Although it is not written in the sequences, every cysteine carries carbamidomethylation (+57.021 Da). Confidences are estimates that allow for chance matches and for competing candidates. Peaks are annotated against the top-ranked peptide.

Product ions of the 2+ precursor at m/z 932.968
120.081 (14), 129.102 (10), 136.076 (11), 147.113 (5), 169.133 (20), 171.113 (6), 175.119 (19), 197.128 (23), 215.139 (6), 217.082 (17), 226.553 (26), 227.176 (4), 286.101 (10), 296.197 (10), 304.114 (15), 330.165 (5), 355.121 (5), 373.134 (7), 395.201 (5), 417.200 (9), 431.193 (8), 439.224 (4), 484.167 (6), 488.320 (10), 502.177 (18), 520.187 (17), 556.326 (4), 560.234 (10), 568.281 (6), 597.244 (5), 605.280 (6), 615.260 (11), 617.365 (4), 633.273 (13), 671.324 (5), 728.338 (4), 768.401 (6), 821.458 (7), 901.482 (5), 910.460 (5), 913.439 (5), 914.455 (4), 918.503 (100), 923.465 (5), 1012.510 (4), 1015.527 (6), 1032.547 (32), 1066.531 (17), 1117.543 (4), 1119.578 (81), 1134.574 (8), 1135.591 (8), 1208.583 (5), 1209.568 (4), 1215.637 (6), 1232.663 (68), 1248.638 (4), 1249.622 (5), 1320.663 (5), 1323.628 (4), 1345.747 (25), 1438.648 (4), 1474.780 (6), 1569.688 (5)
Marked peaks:
* 120.081 = imm(F)
* 175.119 = y1
* 217.082 = b2
* 227.176 = int IL
* 286.101 = b3-H2O
* 304.114 = b3
* 330.165 = int SEI
* 373.134 = b4-H2O
* 417.200 = int SSEI
* 431.193 = int PGFE
* 488.320 = y4
* 502.177 = b5-H2O
* 520.187 = b5
* 605.280 = a6
* 615.260 = b6-H2O
* 617.365 = y5
* 633.273 = b6
* 821.458 = y7
* 901.482 = y8-NH3
* 918.503 = y8
* 1015.527 = y9-NH3
* 1032.547 = y9
* 1119.578 = y10
* 1215.637 = y11-NH3
* 1232.663 = y11
* 1345.747 = y12
* 1474.780 = y13
Suggested sequence: TDSSEILSNPGFESLLR (99%)
PTMs: none | Calculated mass: 1863.9214 Da | Intensity explained: 66% | Cleavage: one end was not made by the enzyme | Stretches of unproven order: T1-D2, G11-F12, S14-L16

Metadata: The sample derives from Fervidobacterium pennivorans DSM 9078. Sample details: strain: DSM 9078; genome: CP003260. The enzyme used for digestion was trypsin. The experiment used Orbitrap Exploris 480 as its mass spectrometer.